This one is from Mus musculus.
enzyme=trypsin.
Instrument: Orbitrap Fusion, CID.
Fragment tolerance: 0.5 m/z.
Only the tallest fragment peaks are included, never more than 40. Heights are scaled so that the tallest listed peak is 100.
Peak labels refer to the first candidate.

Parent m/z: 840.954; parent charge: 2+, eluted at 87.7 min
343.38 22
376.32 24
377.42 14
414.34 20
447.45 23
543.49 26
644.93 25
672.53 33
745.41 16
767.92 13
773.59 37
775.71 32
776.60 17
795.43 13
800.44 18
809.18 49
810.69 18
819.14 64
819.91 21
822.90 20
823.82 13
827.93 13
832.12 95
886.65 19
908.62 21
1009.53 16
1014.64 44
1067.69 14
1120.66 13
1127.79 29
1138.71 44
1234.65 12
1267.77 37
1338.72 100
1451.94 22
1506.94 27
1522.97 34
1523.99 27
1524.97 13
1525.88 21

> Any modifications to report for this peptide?
Yes, as follows: a TMT 6/10/11-plex tag on the N-terminus.

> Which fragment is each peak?
343.38 -> b1, 414.34 -> b2, 543.49 -> b3, 672.53 -> b4, 773.59 -> b5, 795.43 -> y6, 832.12 -> precursor-H2O^2+, 886.65 -> b6, 908.62 -> y7, 1009.53 -> y8, 1014.64 -> b7, 1120.66 -> y9-H2O, 1127.79 -> b8, 1138.71 -> y9, 1267.77 -> y10, 1338.72 -> y11, 1506.94 -> b11

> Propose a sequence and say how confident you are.
(tmt)-IAEETLQLSYER
Probability: 99%
Runners-up: n/a

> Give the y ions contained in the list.
y6, y7, y8, y9, y10 and y11.

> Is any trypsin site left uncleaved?
It has none.

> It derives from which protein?
Titin (Ttn, A2ASS6), residues 3772 to 3783.

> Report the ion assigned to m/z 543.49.
Ion b3 is the peak at m/z 543.49: the first 3 residues (IAE), charge 1+.